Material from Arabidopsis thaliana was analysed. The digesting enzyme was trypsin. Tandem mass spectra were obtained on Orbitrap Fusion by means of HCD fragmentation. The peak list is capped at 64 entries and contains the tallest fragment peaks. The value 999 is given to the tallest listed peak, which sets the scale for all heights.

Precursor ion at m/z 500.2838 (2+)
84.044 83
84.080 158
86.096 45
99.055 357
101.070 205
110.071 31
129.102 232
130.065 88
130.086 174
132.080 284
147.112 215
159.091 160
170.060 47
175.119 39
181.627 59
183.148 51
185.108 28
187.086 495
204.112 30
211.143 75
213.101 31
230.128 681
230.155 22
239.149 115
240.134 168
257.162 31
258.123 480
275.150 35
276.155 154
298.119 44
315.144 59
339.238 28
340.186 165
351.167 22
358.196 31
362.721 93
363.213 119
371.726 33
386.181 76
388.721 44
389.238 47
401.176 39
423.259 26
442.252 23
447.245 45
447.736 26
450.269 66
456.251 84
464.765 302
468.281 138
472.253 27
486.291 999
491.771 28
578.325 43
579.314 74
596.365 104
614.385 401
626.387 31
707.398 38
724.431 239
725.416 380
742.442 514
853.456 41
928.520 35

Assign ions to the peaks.
y1 (147.112), y2 (276.155), y3 (389.238), y4 (486.291), y5 (614.385), y6 (742.442), y6^2 (371.726), y7 (928.520), y7^2 (464.765), b2 (258.123), b3 (386.181), b7 (853.456), y1-H2O (129.102), y1-NH3 (130.086), y4-H2O (468.281), y6-H2O (724.431), y6-NH3 (725.416), y6-H2O^2 (362.721), y6-NH3^2 (363.213), y7-NH3^2 (456.251), a2 (230.128), p-NH3^2 (491.771), int(PL-CO) (183.148), int(PL) (211.143), int(QK) (257.162), int(WQ) (315.144), int(KPL) (339.238), int(PLE) (340.186), Imm-E-H2O (84.044), Imm-K-NH3 (84.080), Imm-L/I (86.096), Imm-Q (101.070), Imm-W (159.091)

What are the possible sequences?
AWQKPLEK
P(correct): 0.99

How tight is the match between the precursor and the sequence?
A theoretical m/z of 500.2847 puts the error at -1.9 ppm.

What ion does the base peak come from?
The annotation at m/z 486.291 is y4, which stands for the last 4 residues (PLEK), charge 1+.

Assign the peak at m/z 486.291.
The annotation at m/z 486.291 is y4, which stands for the last 4 residues (PLEK), charge 1+.

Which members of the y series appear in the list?
y1, y2, y3, y4, y5, y6 and y7.